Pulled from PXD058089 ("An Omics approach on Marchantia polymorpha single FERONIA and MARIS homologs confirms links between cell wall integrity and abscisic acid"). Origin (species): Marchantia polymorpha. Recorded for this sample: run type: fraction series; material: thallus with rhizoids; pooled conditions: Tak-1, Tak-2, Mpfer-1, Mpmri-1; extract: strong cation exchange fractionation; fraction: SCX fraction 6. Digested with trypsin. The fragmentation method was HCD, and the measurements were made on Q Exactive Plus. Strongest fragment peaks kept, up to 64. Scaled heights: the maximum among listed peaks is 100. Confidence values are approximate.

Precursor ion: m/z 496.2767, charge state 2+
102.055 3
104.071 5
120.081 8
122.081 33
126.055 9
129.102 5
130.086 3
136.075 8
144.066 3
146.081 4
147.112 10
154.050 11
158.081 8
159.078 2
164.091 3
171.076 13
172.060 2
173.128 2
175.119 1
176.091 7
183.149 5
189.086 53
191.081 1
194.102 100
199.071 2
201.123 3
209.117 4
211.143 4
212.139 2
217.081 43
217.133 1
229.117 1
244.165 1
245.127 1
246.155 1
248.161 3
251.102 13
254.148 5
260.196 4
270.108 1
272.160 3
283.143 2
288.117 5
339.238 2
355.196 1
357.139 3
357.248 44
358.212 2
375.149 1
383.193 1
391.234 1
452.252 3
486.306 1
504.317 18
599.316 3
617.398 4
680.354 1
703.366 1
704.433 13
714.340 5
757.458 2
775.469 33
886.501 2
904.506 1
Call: SEASIFPLK
Assignment confidence: secure, 99%
Alternative assignments: n/a
PTMs: none; Calculated mass: 990.5386 Da; Precursor mass error: +0.3 ppm; Bond coverage: 8 of 8; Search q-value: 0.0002; Protein match: N-acetyltransferase domain-containing protein (AXG93_1952s1120, A0A176WNW5); Residues: 603-611; Measured neutral mass: 990.539 Da
Matched peaks:
ion	m/z
a2	189.09
y3	357.25
b2	217.08
y7	775.47
y4	504.32
y6	704.43
y1	147.11
F immonium	120.08
y1-H2O	129.10
b7-H2O	714.34
int PL-CO	183.15
int ASI-H2O	254.15
b3	288.12
y5	617.40
y2	260.20
int PL	211.14
y1-NH3	130.09
int SI	201.12
E immonium	102.06
int ASI	272.16
b4-H2O	357.14
int SI-CO	173.13
y7-H2O	757.46
y3-H2O	339.24
int IFP	358.21
b2-H2O	199.07
y8-H2O	886.50
int FP	245.13
int FP-CO	217.13
b4	375.15
y4-H2O	486.31
y8	904.51
b3-H2O	270.11